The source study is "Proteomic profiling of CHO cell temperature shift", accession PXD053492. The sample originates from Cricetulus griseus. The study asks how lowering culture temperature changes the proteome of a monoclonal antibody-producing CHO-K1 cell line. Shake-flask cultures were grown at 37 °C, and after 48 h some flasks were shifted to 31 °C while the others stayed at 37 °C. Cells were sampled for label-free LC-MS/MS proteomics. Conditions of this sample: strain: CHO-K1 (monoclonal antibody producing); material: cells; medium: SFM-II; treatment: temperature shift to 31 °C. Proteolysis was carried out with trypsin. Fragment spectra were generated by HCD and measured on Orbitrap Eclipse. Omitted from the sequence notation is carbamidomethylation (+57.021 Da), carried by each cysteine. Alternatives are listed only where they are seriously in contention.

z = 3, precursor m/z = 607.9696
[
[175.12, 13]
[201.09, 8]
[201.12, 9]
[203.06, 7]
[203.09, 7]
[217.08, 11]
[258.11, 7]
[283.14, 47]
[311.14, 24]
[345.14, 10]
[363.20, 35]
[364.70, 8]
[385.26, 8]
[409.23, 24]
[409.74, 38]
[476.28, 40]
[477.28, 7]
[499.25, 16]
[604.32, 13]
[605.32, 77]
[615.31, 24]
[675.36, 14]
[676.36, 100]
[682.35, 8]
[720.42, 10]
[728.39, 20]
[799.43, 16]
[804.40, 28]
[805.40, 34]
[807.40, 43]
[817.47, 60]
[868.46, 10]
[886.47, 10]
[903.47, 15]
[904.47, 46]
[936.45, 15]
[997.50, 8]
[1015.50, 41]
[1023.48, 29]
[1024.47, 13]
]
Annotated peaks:
  175.12 y1+ +R
  363.20 y3+ +TS
  476.28 y4+ +L
  605.32 y5+ +E
  676.36 y6+ +A
  807.40 y7+ +M
  936.45 y8+ +E
  1023.48 y9+ +S
  615.31 b5+
  728.39 b6+ +L
  364.70 b6++
  799.43 b7+ +A
  886.47 b8+ +S
  1015.50 b9+ +E
  868.46 b8-H2O+
  997.50 b9-H2O+
  499.25 b9-H2O++
  201.09 int. AE
  203.09 int. MA
  217.08 int. SE
  258.11 int. QE
Interpretation: KTQEQLASEMAELTSR
Estimated confidence: near certain
Modifications: none; Elemental formula: C74H128N22O29S; Precursor mass error: -3.8 ppm; Bond coverage: 10 of 15; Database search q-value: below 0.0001; Order taken from the database: K1-Q5, T14-S15
Likely co-fragmented peptide: AASDIAMTELPPTHPIR [z=3] - b4+ 345.14, y3+ 385.26, y6+ 720.42, y7+ 817.47